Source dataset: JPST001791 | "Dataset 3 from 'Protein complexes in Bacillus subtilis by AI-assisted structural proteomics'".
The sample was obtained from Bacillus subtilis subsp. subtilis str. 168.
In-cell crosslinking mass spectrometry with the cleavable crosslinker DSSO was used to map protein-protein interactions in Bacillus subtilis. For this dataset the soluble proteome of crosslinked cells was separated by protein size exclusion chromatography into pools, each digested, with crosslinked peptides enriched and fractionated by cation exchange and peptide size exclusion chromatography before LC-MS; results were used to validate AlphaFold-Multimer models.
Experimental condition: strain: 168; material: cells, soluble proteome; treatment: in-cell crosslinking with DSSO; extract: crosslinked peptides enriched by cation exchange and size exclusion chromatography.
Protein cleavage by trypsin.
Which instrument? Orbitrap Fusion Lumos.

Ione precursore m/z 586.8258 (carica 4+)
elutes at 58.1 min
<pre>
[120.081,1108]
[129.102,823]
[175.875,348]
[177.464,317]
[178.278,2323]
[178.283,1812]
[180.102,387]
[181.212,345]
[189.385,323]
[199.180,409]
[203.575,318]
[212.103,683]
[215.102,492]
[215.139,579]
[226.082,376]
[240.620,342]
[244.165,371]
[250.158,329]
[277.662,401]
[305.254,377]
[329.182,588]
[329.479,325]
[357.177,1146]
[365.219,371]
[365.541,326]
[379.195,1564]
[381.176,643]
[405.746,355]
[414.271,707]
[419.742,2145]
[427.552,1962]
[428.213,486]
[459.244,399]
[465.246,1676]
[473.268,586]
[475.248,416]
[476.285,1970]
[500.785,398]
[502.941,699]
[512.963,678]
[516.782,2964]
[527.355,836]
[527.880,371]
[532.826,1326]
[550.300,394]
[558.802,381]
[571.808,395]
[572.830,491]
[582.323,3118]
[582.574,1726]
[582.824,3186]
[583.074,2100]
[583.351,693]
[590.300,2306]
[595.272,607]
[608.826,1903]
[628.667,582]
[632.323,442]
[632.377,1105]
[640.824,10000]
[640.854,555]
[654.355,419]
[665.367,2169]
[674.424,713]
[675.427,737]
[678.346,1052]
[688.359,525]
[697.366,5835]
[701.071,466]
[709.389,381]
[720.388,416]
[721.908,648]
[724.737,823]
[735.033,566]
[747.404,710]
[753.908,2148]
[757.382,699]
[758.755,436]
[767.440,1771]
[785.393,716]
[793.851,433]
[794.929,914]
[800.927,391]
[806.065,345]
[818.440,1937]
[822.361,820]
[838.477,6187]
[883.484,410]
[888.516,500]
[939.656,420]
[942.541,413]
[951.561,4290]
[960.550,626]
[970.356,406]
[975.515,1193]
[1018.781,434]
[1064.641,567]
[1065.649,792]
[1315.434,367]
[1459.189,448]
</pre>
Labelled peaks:
y4^2+	250.158
y8^2+	473.268
y9^2+	516.782
y10^2+	590.300
y11^2+	640.824
y11^3+	427.552
y12^2+	697.366
y12^3+	465.246
y13^2+	753.908
y13^3+	502.941
y19^3+	724.737
b6	654.355
b7	767.440
b8	838.477
b8^2+	419.742
b9	951.561
b9^2+	476.285
b10	1064.641
b10^2+	532.826
b11^2+	583.351
y11-CH4SO^2+	608.826
y12-CH4SO^2+	665.367
y12-H2O^2+	688.359
y13-CH4SO^2+	721.908
b14-NH3^2+	720.388
parent-H2O^4+	582.323
parent-NH3^4+	582.574
internal TL	215.139
immonium F	120.081
parent-NH3^4+ 13C	582.824
parent-NH3^4+ 13C2	583.074
Proposed sequence: ATLRPDLAILTM[Oxidation]SGFLEARPR (confidence 0.99)
Modifications: oxidation on M12 | Calculated monoisotopic mass: 2343.2733 Da | Precursor error: +0.3 ppm | Share of listed intensity explained: 61% | Bonds covered: 10 of 20 | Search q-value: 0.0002 | Protein match: Transcriptional repressor CcpN (ccpN, O34994) | Residues: 37-57 | Protein's organism: Bacillus subtilis | Observed mass: 2343.274 Da | Residues the ladder does not order: A1-T2, L3-D6, G14-E17, A18-R21